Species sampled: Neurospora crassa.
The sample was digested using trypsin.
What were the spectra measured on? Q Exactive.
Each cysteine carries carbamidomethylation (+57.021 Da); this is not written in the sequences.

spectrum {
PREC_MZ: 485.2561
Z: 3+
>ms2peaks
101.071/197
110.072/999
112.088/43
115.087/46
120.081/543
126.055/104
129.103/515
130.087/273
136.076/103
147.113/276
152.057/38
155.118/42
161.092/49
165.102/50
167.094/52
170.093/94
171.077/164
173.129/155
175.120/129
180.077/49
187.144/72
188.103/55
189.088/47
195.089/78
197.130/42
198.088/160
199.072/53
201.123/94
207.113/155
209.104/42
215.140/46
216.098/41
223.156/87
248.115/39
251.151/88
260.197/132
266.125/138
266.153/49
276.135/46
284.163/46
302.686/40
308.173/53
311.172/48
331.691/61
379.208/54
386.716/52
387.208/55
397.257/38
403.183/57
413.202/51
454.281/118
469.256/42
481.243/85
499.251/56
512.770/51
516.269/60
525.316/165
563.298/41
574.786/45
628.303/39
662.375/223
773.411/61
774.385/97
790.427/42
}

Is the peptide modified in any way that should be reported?
None to report.

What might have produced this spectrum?
- QSLTSFQHAGHLK | confident, 99%

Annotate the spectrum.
{"101.07": "a1", "110.07": "immonium H", "120.08": "immonium F", "129.10": "y1-H2O", "130.09": "y1-NH3", "147.11": "y1", "161.09": "int TS-CO", "167.09": "int GH-CO", "171.08": "int TS-H2O", "173.13": "int SL-CO", "187.14": "int LT-CO", "188.10": "a2", "189.09": "int TS", "195.09": "int GH", "197.13": "int LT-H2O", "198.09": "b2-H2O", "199.07": "b2-NH3", "201.12": "int SL", "209.10": "int HA", "215.14": "int LT", "216.10": "b2", "223.16": "int HL-CO", "251.15": "int HL", "260.20": "y2", "266.13": "int QH", "276.14": "int FQ", "308.17": "int GHL", "311.17": "b3-H2O", "331.69": "y6++", "379.21": "int AGHL", "387.21": "y7-NH3++", "397.26": "y3", "403.18": "int HAGH", "413.20": "b4-NH3", "454.28": "y4", "469.26": "y8++", "499.25": "b5-H2O", "512.77": "y9++", "525.32": "y5", "563.30": "y10++", "662.38": "y6", "773.41": "y7-NH3", "774.39": "b7-H2O", "790.43": "y7"}

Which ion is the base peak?
m/z 110.072 corresponds to immonium H, i.e. the immonium ion of histidine.